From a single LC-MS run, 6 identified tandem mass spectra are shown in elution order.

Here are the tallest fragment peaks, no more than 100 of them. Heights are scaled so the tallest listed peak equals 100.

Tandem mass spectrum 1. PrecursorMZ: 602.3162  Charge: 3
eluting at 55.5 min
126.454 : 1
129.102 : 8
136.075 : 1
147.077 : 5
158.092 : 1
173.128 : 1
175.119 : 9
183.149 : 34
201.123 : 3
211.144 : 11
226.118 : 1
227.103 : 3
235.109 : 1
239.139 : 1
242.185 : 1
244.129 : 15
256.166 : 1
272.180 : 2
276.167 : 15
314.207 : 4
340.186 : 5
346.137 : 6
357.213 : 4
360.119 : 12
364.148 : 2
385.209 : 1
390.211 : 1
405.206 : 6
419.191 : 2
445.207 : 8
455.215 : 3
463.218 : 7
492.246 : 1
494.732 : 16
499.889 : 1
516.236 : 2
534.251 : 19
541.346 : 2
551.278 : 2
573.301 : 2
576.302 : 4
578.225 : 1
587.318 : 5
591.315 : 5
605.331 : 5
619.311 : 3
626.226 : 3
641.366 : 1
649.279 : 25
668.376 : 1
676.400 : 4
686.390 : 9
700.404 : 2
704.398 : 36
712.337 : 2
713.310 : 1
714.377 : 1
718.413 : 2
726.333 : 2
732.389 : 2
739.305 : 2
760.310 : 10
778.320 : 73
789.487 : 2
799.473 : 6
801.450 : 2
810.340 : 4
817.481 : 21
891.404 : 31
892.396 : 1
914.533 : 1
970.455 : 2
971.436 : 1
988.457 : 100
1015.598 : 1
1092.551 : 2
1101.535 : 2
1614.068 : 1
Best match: IKDFTVLPIEDEETR [98%]
Chemical formula: C80H129N19O28
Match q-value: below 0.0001
Fragment matches: 158.092 [y1-NH3], 173.128 [internal TV-CO], 175.119 [y1], 183.149 [internal LP-CO], 201.123 [internal TV], 211.144 [internal LP], 242.185 [b2], 244.129 [b4-NH3 2+], 276.167 [y2], 314.207 [internal TVL], 340.186 [b3-NH3], 346.137 [internal DFT-H2O], 357.213 [b3], 364.148 [internal DFT], 405.206 [y3], 455.215 [internal PIED], 463.218 [internal DFTV], 492.246 [internal KDFT], 494.732 [y8 2+], 516.236 [y4-H2O], 534.251 [y4], 551.278 [y9 2+], 587.318 [b5-H2O], 605.331 [b5], 649.279 [y5], 676.400 [a6], 686.390 [b6-H2O], 704.398 [b6], 760.310 [y6-H2O], 778.320 [y6], 789.487 [a7], 799.473 [b7-H2O], 817.481 [b7], 891.404 [y7], 914.533 [b8], 970.455 [y8-H2O], 971.436 [y8-NH3], 988.457 [y8], 1101.535 [y9]

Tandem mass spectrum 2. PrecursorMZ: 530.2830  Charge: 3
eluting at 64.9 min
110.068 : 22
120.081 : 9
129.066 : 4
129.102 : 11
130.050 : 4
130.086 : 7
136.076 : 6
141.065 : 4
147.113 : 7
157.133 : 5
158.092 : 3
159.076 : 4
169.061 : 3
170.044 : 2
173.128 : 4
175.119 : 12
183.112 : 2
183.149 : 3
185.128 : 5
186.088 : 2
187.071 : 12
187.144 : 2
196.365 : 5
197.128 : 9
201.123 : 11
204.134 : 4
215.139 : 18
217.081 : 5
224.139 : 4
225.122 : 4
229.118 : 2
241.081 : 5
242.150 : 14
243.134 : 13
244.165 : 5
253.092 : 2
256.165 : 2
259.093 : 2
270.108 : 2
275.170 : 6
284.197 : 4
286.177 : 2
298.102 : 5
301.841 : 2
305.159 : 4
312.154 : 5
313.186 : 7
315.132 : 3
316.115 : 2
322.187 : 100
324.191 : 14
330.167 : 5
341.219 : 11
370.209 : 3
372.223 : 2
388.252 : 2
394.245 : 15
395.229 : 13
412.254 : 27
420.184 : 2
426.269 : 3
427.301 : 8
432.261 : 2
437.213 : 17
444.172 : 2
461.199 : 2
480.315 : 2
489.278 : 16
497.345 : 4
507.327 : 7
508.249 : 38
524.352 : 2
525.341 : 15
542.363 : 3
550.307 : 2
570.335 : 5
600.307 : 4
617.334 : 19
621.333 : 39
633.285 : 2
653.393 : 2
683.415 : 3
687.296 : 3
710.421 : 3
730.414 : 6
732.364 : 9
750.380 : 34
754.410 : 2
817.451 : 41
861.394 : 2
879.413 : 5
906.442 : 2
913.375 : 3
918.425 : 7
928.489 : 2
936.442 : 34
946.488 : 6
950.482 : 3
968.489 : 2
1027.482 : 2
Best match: QLVAIQGEELADFR [99%]
Chemical formula: C70H113N19O23
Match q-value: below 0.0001
Fragment matches: 120.081 [immonium F], 157.133 [internal AI-CO], 158.092 [y1-NH3], 159.076 [internal GE-CO], 169.061 [internal GE-H2O], 175.119 [y1], 185.128 [internal AI], 186.088 [internal QG], 187.071 [internal GE], 215.139 [internal EL-CO], 224.139 [b2-H2O], 225.122 [b2-NH3], 241.081 [internal EE-H2O], 242.150 [b2], 243.134 [internal EL], 259.093 [internal EE], 284.197 [internal LVA], 298.102 [internal GEE-H2O], 305.159 [y2-NH3], 313.186 [internal AIQ], 315.132 [internal QGE], 316.115 [internal GEE], 322.187 [y2], 324.191 [b3-NH3], 341.219 [b3], 370.209 [internal AIQG], 394.245 [b4-H2O], 395.229 [b4-NH3], 412.254 [b4], 420.184 [y3-NH3], 437.213 [y3], 444.172 [internal QGEE], 497.345 [a5], 507.327 [b5-H2O], 508.249 [y4], 525.341 [b5], 621.333 [y5], 653.393 [b6], 710.421 [b7], 732.364 [y6-H2O], 750.380 [y6], 879.413 [y7], 918.425 [y8-H2O], 936.442 [y8], 950.482 [b9-H2O], 968.489 [b9]

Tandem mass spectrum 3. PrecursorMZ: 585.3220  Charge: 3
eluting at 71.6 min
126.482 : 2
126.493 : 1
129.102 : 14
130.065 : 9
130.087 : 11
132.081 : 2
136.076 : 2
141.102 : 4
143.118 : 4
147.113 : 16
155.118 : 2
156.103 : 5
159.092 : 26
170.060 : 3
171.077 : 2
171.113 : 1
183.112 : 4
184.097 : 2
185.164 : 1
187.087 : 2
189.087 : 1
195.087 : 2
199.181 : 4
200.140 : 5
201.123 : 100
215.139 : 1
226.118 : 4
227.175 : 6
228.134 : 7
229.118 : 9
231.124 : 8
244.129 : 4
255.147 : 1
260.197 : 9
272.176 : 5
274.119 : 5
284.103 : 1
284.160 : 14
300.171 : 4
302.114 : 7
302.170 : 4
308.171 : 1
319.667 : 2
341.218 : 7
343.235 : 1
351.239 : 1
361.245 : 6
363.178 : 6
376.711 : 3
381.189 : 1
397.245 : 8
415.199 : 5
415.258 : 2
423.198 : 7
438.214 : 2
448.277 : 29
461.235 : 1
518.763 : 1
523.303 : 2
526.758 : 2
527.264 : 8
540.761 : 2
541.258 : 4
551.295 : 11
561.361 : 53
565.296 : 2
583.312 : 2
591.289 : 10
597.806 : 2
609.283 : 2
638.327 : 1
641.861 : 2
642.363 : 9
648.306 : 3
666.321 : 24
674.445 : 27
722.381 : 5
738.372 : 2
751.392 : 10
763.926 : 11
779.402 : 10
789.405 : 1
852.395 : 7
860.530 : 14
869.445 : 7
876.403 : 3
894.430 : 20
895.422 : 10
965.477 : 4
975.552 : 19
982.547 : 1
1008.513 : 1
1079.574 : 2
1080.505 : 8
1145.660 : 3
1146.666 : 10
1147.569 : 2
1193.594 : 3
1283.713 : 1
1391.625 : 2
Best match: DIDKHGIDWIISTIK [99%]
Chemical formula: C80H128N20O24
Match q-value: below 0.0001
Fragment matches: 129.102 [y1-H2O], 130.087 [y1-NH3], 143.118 [internal GI-CO], 147.113 [y1], 159.092 [immonium W], 171.077 [internal ST-H2O], 171.113 [internal GI], 189.087 [internal ST], 195.087 [internal HG], 199.181 [internal II-CO], 201.123 [a2], 215.139 [internal TI], 227.175 [internal II], 229.118 [b2], 244.129 [internal DK], 260.197 [y2], 272.176 [y5-H2O 2+], 274.119 [internal DW-CO], 284.160 [internal IST-H2O], 300.171 [internal WI], 302.114 [internal DW], 302.170 [internal IST], 308.171 [internal HGI], 343.235 [y3-H2O], 361.245 [y3], 381.189 [internal DKH], 415.199 [internal IDW], 415.258 [internal IIST], 423.198 [internal HGID], 448.277 [y4], 540.761 [b9 2+], 561.361 [y5], 591.289 [b5-H2O], 638.327 [a6], 641.861 [y11 2+], 648.306 [b6-H2O], 666.321 [b6], 674.445 [y6], 779.402 [b7], 860.530 [y7], 894.430 [b8], 975.552 [y8], 1080.505 [b9], 1145.660 [y10], 1193.594 [b10]

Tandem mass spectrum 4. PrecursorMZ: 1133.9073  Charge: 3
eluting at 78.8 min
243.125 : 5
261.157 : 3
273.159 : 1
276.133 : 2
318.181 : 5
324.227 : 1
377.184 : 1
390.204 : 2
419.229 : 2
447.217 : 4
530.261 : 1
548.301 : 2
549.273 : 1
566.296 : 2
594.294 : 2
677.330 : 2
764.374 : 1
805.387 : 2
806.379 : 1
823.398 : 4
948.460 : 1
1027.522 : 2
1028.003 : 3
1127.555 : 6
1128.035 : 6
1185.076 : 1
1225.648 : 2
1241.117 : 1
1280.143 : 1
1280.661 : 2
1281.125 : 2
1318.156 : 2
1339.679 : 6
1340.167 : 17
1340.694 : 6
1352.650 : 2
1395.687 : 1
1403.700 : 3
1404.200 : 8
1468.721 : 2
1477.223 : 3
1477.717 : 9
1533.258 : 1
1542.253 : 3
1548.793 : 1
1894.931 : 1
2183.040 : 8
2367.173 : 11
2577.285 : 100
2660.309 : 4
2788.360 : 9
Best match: GFLEFQTPILAESASGATARPFTTAASETSVNK [90%]
Chemical formula: C150H235N39O51
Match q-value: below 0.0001
Fragment matches: 261.157 [y2], 276.133 [internal FQ], 318.181 [b3], 324.227 [internal PIL], 419.229 [a4], 447.217 [b4], 548.301 [y5], 566.296 [a5], 594.294 [b5], 677.330 [y6], 764.374 [y7], 805.387 [b7-H2O], 806.379 [b7-NH3], 823.398 [b7], 948.460 [y19 2+], 1027.522 [y21 2+], 1127.555 [y23 2+], 1280.143 [y26-H2O 2+], 1280.661 [y26-NH3 2+], 1339.679 [y27 2+], 1352.650 [y13], 1403.700 [y28 2+], 1404.200 [y28 2+ isotope], 1468.721 [b29-NH3 2+], 1477.223 [b29 2+], 1533.258 [y30-NH3 2+], 2183.040 [y22], 2367.173 [y24], 2577.285 [y26], 2660.309 [y27-H2O], 2788.360 [y28-H2O]

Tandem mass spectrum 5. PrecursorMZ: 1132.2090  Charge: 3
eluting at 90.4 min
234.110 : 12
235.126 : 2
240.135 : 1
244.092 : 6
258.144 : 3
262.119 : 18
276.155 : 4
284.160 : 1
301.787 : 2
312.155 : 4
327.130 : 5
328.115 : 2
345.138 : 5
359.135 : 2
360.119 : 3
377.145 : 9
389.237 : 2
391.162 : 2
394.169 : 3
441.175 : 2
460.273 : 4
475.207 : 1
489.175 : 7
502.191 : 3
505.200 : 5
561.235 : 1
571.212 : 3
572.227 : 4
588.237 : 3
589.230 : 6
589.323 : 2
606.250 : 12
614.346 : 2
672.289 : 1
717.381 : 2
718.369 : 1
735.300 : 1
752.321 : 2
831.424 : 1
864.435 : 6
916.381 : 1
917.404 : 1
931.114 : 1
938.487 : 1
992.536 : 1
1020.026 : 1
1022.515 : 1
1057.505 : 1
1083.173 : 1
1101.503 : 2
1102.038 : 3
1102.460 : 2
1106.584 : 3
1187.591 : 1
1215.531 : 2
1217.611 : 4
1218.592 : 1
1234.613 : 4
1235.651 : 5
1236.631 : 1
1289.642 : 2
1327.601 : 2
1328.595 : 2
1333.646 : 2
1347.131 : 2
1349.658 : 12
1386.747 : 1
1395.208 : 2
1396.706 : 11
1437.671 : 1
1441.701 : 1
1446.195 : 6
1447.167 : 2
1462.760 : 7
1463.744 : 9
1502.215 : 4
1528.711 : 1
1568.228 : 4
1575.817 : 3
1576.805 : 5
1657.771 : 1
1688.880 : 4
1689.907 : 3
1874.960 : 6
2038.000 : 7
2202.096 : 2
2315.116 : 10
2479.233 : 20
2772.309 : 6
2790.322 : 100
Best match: NFDQTPDVYNYYGELLLDQNKFQEAIEK [99%]
Chemical formula: C154H224N36O51
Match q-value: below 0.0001
Fragment matches: 258.144 [y2-H2O], 262.119 [b2], 276.155 [y2], 312.155 [internal PDV], 327.130 [internal DQT-H2O], 345.138 [internal DQT], 359.135 [b3-H2O], 360.119 [b3-NH3], 377.145 [b3], 389.237 [y3], 391.162 [internal FDQ], 441.175 [internal YNY], 460.273 [y4], 505.200 [b4], 588.237 [b5-H2O], 589.230 [b5-NH3], 589.323 [y5], 606.250 [b5], 717.381 [y6], 752.321 [internal PDVYNY], 864.435 [y7], 917.404 [b8], 992.536 [y8], 1106.584 [y9], 1217.611 [y10-NH3], 1349.658 [y11], 1395.208 [y23 2+], 1462.760 [y12], 1575.817 [y13], 1874.960 [y16], 2315.116 [y19], 2772.309 [y23-NH3]

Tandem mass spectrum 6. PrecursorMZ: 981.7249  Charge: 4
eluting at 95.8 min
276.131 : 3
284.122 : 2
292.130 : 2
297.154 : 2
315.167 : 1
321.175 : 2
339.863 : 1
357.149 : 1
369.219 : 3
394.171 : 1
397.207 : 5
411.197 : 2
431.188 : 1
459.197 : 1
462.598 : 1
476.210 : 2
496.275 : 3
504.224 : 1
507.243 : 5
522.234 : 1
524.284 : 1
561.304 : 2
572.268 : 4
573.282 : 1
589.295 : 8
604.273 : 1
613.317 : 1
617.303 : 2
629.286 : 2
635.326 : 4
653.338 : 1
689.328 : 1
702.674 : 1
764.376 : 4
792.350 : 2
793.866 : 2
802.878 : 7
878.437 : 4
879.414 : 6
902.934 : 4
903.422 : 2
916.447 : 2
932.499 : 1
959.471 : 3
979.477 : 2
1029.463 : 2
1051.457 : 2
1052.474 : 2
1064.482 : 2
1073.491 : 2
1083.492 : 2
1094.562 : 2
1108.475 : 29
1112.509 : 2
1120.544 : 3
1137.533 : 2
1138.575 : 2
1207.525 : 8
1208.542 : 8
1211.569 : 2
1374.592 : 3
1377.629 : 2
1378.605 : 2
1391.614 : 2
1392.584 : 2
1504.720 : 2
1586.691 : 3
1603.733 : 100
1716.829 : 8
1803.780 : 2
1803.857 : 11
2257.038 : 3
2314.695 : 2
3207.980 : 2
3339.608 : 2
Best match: FVDNIGYGYASGFLFQNNISIPEGLVGGDDEKGESSK [90%]
Chemical formula: C175H259N43O60
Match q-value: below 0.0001
Fragment matches: 276.131 [internal FQ], 284.122 [internal PEG], 292.130 [internal GYA], 297.154 [internal NIS-H2O], 315.167 [internal NIS], 321.175 [y3], 357.149 [internal QNN], 397.207 [internal IPEG], 476.210 [b4], 496.275 [internal PEGLV], 507.243 [y5], 561.304 [a5], 572.268 [b5-NH3], 589.295 [b5], 604.273 [y12 2+], 629.286 [b6-NH3], 635.326 [y6], 689.328 [y14 2+], 764.376 [y7], 792.350 [b7-NH3], 793.866 [y16-NH3 2+], 879.414 [y8], 1029.463 [b9], 1051.457 [y10], 1083.492 [b10-NH3], 1108.475 [y11], 1112.509 [y32 3+], 1207.525 [y12], 1374.592 [b13-NH3], 1377.629 [y14], 1391.614 [b13], 1504.720 [b14], 1586.691 [y16-NH3], 1603.733 [y16], 1716.829 [y17], 1803.857 [y18]

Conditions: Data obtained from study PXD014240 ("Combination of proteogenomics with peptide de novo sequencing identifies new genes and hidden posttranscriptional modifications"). Organism(s): Sordaria macrospora. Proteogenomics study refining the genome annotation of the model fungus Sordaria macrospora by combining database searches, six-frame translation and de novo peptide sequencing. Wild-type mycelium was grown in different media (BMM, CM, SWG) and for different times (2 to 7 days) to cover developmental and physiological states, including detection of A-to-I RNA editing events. Proteins were subjected to digestion with trypsin.